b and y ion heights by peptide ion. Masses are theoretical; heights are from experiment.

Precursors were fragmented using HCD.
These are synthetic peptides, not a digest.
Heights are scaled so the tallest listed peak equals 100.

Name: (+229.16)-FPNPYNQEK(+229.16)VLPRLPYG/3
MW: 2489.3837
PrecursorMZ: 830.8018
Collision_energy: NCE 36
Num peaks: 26
239.10 7 y2
336.16 25 y3
377.24 100 b1
449.24 5 y4
474.29 3 b2
588.33 46 b3
636.41 19 y9^2+
685.39 7 b4
700.93 9 y10^2+
702.39 44 y6
764.96 6 y11^2+
788.93 21 b9^2+
815.48 24 y7
821.98 14 y12^2+
838.46 18 b10^2+
848.45 7 b5
895.01 29 b11^2+
903.51 4 y13^2+
914.55 14 y8
943.53 8 b12^2+
952.04 62 y14^2+
1009.06 15 y15^2+
1057.58 80 y16^2+
1271.80 8 y9
1400.85 6 y10
1642.95 4 y12

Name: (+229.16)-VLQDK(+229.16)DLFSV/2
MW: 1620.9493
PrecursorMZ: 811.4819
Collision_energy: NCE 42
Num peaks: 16
118.09 1 y1
205.12 4 y2
329.24 72 b1
442.32 33 b2
521.84 5 b5^2+
570.38 16 b3
579.35 100 b6^2+
635.89 14 b7^2+
685.41 36 b4
709.43 5 b8^2+
752.94 3 b9^2+
937.56 11 y6
1052.58 4 y7
1157.69 2 b6
1180.64 2 y8
1293.73 6 y9

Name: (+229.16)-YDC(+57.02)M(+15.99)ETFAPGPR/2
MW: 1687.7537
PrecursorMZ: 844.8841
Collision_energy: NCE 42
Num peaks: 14
175.12 23 y1
272.17 17 y2
329.19 7 y3
393.23 37 b1
426.25 72 y4
497.28 20 y5
508.26 100 b2
644.35 21 y6
668.29 28 b3
745.40 30 y7
815.33 1 b4
874.44 13 y8
944.37 3 b5
1045.42 3 b6

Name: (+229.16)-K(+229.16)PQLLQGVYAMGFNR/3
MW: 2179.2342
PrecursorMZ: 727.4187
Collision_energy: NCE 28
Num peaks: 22
175.12 21 y1
294.22 29 b1^2+
406.77 17 b3^2+
463.32 65 b4^2+
493.25 15 y4
519.86 100 b5^2+
583.89 93 b6^2+
587.43 31 b1
612.40 67 b7^2+
624.29 12 y5
661.93 87 b8^2+
743.46 46 b9^2+
778.98 31 b10^2+
797.41 16 y14^2+
844.50 6 b11^2+
858.39 41 y7
873.01 11 b12^2+
957.46 8 y8
1003.57 13 b14^2+
1014.48 37 y9
1142.54 19 y10
1255.63 9 y11

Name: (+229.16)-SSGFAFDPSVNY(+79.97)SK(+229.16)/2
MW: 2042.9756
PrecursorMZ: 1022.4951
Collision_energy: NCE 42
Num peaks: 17
317.20 42 b1
376.28 45 y1
404.23 28 b2
461.26 51 b3
463.31 40 y2
608.32 71 b4
679.36 60 b5
706.34 12 y3
820.38 20 y4
826.43 17 b6
919.45 7 y5
941.46 100 b7
1006.48 9 y6
1038.51 2 b8
1103.53 32 y7
1125.54 6 b9
1338.65 3 b11

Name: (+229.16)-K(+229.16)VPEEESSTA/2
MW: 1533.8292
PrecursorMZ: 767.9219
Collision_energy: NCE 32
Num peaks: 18
191.10 19 y2
278.13 4 y3
365.17 1 y4
521.32 39 b5^2+
585.84 85 b6^2+
587.43 33 b1
623.25 2 y6
629.36 91 b7^2+
672.87 100 b8^2+
686.50 43 b2
723.40 61 b9^2+
849.35 17 y8
912.59 5 b4
948.42 4 y9
1041.63 6 b5
1170.68 10 b6
1257.71 7 b7
1344.74 4 b8

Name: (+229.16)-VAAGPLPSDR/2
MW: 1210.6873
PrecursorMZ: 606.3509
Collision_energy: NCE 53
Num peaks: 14
175.12 100 y1
290.15 7 y2
329.24 61 b1
377.18 2 y3
400.28 43 b2
471.31 31 b3
474.23 13 y4
528.33 55 b4
625.39 2 b5
684.37 1 y6
738.47 1 b6
741.39 2 y7
812.43 1 y8
883.46 2 y9

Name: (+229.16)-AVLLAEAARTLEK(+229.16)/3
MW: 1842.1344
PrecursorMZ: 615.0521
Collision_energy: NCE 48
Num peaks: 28
301.21 100 b1
376.28 52 y1
400.28 95 b2
438.28 2 y5^2+
473.80 3 y6^2+
505.32 34 y2
509.32 13 y7^2+
513.36 93 b3
562.85 4 b9^2+
573.84 1 y8^2+
609.36 3 y9^2+
613.38 1 b10^2+
618.40 19 y3
626.44 64 b4
665.90 4 y10^2+
697.48 37 b5
719.45 18 y4
722.44 5 y11^2+
734.44 3 b12^2+
771.97 3 y12^2+
826.52 21 b6
897.56 7 b7
968.60 3 b8
1017.63 2 y7
1146.67 1 y8
1217.71 4 y9
1330.79 5 y10
1443.87 2 y11